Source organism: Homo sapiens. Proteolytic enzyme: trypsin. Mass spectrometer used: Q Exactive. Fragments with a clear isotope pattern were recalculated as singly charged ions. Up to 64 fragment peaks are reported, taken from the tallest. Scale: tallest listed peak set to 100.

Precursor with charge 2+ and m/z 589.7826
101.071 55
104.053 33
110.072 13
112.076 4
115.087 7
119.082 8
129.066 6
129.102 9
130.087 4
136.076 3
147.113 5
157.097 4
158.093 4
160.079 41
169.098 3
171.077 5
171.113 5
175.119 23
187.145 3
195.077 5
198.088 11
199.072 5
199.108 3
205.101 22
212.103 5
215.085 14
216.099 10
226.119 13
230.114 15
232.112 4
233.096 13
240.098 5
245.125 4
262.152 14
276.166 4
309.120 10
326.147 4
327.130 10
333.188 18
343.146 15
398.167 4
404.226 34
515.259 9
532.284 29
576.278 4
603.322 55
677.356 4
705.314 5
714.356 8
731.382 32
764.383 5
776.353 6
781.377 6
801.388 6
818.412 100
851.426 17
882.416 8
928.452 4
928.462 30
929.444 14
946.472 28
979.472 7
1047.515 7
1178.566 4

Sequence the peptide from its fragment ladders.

The precursor at m/z 589.7826 with charge 2+ has a neutral mass of 1177.551 Da.

y ions, from the C-terminus, starting at water plus a proton (19.018):
y1 175.119: +156.101 = R
y2 262.152: +87.033 = S
y3 333.188: +71.036 = A
y4 404.226: +71.038 = A
y5 532.284: +128.058 = Q
y6 603.322: +71.038 = A
y7 731.382: +128.060 = Q
y8 818.412: +87.030 = S
y9 946.472: +128.060 = Q
y10 1047.515: +101.043 = T
Spacing between the final y ion and MH+: 131.04 = M

It matches MTQSQAQAASR, which is 1177.551 Da by calculation.

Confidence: confident, 99%
Identified fragments: [(175.12, "y1"), (262.15, "y2"), (333.19, "y3"), (404.23, "y4"), (532.28, "y5"), (603.32, "y6"), (731.38, "y7"), (818.41, "y8"), (946.47, "y9"), (1047.52, "y10"), (233.10, "b2"), (158.09, "y1-NH3"), (245.13, "y2-NH3"), (515.26, "y5-NH3"), (714.36, "y7-NH3"), (801.39, "y8-NH3"), (928.46, "y9-H2O"), (929.44, "y9-NH3"), (215.09, "b2-H2O"), (343.15, "b3-H2O"), (205.10, "a2"), (1178.57, "prec"), (198.09, "internal-QS-H2O"), (212.10, "internal-TQ-H2O"), (216.10, "internal-QS"), (230.11, "internal-TQ"), (101.07, "immonium Q"), (104.05, "immonium M")]